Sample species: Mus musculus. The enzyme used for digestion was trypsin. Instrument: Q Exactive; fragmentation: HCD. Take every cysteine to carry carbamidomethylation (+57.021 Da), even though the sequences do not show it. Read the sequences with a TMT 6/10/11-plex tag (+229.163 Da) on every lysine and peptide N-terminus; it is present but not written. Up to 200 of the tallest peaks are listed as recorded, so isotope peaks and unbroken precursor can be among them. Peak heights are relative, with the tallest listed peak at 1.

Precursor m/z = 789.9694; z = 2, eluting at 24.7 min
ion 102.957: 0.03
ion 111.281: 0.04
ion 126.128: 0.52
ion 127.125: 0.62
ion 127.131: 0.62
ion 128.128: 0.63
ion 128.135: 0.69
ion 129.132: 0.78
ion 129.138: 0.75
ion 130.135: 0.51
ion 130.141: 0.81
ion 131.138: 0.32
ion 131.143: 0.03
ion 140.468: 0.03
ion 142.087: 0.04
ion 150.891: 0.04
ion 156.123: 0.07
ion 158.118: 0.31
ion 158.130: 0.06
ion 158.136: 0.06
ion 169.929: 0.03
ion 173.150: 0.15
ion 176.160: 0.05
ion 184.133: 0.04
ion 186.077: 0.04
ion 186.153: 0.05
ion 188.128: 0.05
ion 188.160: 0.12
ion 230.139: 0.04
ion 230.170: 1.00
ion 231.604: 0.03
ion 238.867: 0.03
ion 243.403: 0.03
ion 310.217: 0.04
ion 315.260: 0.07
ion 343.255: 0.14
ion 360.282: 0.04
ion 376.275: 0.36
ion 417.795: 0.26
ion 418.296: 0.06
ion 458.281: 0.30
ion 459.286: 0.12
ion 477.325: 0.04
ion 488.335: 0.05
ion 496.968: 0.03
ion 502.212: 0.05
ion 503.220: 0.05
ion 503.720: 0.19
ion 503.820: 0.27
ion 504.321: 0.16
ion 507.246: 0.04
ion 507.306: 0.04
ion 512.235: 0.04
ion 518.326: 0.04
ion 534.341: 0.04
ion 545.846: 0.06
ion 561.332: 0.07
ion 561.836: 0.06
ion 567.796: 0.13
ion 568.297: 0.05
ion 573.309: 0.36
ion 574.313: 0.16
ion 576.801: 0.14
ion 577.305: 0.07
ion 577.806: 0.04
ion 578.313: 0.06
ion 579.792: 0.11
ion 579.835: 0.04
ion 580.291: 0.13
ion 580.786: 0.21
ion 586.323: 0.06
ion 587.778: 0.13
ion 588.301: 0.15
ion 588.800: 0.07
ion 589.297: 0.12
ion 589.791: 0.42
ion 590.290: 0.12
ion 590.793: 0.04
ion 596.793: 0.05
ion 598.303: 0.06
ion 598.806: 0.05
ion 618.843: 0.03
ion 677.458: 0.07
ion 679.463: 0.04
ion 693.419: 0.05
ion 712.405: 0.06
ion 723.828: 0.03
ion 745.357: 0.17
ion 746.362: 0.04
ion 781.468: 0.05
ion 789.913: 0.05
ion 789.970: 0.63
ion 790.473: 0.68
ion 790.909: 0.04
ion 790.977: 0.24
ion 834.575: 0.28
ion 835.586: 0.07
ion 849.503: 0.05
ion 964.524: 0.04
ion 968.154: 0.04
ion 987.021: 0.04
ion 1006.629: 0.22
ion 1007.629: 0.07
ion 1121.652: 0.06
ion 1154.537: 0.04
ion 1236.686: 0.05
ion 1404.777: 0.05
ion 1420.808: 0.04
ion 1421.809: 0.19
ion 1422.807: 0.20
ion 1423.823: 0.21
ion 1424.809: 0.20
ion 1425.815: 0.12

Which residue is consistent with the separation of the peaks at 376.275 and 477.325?
A gap of 101.050 fits threonine (T), residue mass 101.048.

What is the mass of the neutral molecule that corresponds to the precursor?
Neutral mass = 2 × (m/z − 1.00728) = 1577.924 Da.

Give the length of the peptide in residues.
8 amino acid residues.

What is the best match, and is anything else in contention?
IDDGDKTK (secure, 98%)

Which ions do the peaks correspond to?
mz,ion
126.128,reporter
127.125,reporter
127.131,reporter
128.128,reporter
128.135,reporter
129.132,reporter
129.138,reporter
130.135,reporter
130.141,reporter
131.138,reporter
131.143,reporter
230.170,cleaved tag
315.260,a_1
343.255,b_1
376.275,y_1
458.281,b_2
459.286,b_2 isotope
477.325,y_2
503.820,y_5(2+)
504.321,y_5(2+) isotope
561.332,y_6(2+)
561.836,y_6(2+) isotope
573.309,b_3
574.313,b_3 isotope
618.843,y_7(2+)
745.357,b_5
746.362,b_5 isotope
789.970,precursor(2+)
790.473,precursor(2+) isotope
790.977,precursor(2+) 2nd isotope
834.575,y_3
1006.629,y_5
1007.629,y_5 isotope
1121.652,y_6
1236.686,y_7

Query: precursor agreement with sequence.
The calculated m/z equals 789.9689; accordingly, the error equals +0.6 ppm.